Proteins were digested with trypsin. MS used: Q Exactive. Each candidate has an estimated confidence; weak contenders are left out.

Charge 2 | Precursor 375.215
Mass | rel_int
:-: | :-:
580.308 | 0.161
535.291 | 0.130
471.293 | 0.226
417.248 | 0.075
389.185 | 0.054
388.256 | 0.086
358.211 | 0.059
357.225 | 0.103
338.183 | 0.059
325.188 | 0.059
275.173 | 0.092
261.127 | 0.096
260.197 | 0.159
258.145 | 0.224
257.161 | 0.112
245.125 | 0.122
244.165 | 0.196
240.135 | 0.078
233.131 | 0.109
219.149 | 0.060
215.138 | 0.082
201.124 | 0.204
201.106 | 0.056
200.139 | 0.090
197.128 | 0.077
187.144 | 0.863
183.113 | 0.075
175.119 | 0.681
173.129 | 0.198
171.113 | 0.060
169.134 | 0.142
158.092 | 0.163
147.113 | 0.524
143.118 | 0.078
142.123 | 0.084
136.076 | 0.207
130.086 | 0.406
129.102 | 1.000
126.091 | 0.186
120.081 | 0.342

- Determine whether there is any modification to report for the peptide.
  Reportable modification: yes; oxidation on M3.

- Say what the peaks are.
  147.113 y1+ +K | 260.197 y2+ +L | 388.256 y4+ +GA | 535.291 y5+ +M(+15.99) | 215.138 b2+ +TL | 129.102 y1-H2O+ | 130.086 y1-NH3+ | 471.293 y5-CH4SO+ | 197.128 b2-H2O+ | 187.144 a2+ | 389.185 internal LM(+15.99)GA

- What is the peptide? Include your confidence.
  #1 TLM(+15.99)GALK | firm, 98%

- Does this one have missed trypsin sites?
  The peptide contains none.

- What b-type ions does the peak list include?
  b2.

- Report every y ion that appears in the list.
  y1, y2, y4 and y5.

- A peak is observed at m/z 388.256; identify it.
  Peak m/z 388.256 -> y4+: the last 4 residues (GALK), charge 1+.